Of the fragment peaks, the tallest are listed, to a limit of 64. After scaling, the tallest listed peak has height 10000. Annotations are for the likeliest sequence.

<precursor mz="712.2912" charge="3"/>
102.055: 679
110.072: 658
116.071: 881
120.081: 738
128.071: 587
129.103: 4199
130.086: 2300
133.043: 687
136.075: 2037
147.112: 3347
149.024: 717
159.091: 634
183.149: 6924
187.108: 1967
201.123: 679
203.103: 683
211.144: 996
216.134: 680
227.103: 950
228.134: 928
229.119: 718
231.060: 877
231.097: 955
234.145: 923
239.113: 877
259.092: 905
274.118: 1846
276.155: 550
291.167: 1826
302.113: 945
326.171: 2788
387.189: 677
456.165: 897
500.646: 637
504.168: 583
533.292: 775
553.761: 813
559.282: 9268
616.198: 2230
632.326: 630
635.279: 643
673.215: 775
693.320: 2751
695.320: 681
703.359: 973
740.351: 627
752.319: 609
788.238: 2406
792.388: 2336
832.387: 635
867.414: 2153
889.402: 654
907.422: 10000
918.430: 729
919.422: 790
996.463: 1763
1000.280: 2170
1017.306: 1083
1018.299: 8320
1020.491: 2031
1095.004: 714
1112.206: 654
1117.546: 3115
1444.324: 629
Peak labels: 147.112 y1; 234.145 y2; 291.167 y3; 533.292 y5; 693.320 y6; 792.388 y7; 907.422 y8; 1020.491 y9; 1117.546 y10; 559.282 y10^2+; 239.113 b2; 456.165 b4; 616.198 b5; 673.215 b6; 788.238 b7; 1018.299 b9; 129.103 y1-H2O; 130.086 y1-NH3; 216.134 y2-H2O; 889.402 y8-H2O; 1000.280 b9-H2O; 500.646 b9-H2O^2+; 183.149 int PI-CO; 201.123 int ID-CO; 211.144 int PI; 229.119 int ID; 231.060 int DN(+0.98); 326.171 int DPI; 387.189 int EIGS; 102.055 Imm-E; 110.072 Imm-H; 133.043 Imm-C(cam)
First choice: HTGC(+57.02)C(+57.02)GDN(+0.98)DPIDVC(+57.02)EIGSK
Confidence: 0.98
Explained intensity: 72%; From protein: Inorganic pyrophosphatase (PPA1, Q15181); Organism: Homo sapiens; Order taken from the database: H1-T2, G3-C4, N8-D9, E15-I16

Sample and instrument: Sample species: Homo sapiens. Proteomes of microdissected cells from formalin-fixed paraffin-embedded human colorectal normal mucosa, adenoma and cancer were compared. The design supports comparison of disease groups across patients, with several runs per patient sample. The sample: material: colorectal tissue, microdissected cells (FFPE); clinical group: normal mucosa. The protease used was trypsin. Precursor fragmentation: HCD.